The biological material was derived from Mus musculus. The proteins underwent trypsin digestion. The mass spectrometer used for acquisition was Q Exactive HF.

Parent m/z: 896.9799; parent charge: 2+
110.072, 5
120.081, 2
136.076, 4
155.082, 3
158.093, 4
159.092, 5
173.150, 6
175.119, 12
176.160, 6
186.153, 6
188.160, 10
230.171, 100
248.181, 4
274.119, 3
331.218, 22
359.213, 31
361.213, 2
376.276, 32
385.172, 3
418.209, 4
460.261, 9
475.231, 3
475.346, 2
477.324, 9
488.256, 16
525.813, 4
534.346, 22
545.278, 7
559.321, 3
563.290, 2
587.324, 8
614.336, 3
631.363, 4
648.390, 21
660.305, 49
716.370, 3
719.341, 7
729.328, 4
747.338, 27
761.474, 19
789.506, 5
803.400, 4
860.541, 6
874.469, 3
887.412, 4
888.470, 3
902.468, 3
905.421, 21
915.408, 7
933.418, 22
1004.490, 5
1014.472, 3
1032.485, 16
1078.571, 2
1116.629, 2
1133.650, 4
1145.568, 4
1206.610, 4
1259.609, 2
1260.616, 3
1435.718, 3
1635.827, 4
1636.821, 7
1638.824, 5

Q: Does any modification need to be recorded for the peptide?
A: Reportable modification: yes; a TMT 6/10/11-plex tag on the N-terminus and a TMT 6/10/11-plex tag on K12.

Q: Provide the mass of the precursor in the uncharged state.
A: 1791.945 Da, found by subtracting 1.00728 from the m/z and multiplying the difference by 2.

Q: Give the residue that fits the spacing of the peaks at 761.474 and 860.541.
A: The separation is 99.067, consistent with valine (V) at residue mass 99.068.

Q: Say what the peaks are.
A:
ion	m/z
y1 +K[+229.1629]	376.276
y2 +T	477.324
y3 +G	534.346
y4 +N	648.390
y5 +L	761.474
y6 +V	860.541
y8 +SW	1133.650
b1 +[+229.1629]-E	359.213
b2 +E	488.256
b3 +G	545.278
b4 +D	660.305
b5 +S	747.338
b6 +W	933.418
b7 +V	1032.485
b8 +L	1145.568
b9 +N	1259.609
y4-NH3	631.363
y8-NH3	1116.629
b5-H2O	729.328
b6-H2O	915.408
b7-H2O	1014.472
a1	331.218
a2	460.261
a5	719.341
a6	905.421
a7	1004.490
prec-NH3++	888.470
int(SW)	274.119
W immonium	159.092
cleaved tag	230.171
b9 13C	1260.616

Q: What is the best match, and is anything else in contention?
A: [+229.1629]-EEGDSWVLNGTK[+229.1629] (0.99)

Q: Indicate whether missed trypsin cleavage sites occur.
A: No missed cleavages.

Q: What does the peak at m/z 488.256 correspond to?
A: The ion at m/z 488.256 is b2, corresponding to the first 2 residues (EE), charge 1+.